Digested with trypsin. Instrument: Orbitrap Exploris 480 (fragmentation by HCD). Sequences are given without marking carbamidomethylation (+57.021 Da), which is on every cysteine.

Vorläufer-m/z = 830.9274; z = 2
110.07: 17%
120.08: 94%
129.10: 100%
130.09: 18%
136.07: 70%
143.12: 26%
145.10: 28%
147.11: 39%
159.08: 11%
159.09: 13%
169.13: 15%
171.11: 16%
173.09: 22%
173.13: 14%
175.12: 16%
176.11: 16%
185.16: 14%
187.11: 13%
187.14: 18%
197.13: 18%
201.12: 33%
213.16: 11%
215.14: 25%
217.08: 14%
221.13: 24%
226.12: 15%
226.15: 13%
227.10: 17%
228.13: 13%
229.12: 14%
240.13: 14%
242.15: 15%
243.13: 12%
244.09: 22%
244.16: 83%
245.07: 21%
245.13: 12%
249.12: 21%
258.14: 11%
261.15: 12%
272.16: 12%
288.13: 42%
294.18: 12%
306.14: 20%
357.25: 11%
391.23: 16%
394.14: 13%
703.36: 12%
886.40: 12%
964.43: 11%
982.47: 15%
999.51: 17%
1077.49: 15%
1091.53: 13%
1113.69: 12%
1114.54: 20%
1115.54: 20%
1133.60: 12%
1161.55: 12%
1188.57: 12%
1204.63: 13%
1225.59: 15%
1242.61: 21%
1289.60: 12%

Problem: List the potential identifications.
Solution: FTGLQDDDEGILLPK (0.99)

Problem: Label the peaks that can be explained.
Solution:
- y1-H2O+, 129.10
- immonium F, 120.08
- y2+, 244.16
- b3-H2O+, 288.13
- y1+, 147.11
- a2+, 221.13
- b2+, 249.12
- y11+, 1242.61
- y10+, 1114.54
- y10+ 13C, 1115.54
- b3+, 306.14
- y1-NH3+, 130.09
- y11-NH3+, 1225.59
- y2-H2O+, 226.15
- y3+, 357.25

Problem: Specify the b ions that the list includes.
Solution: b2 and b3.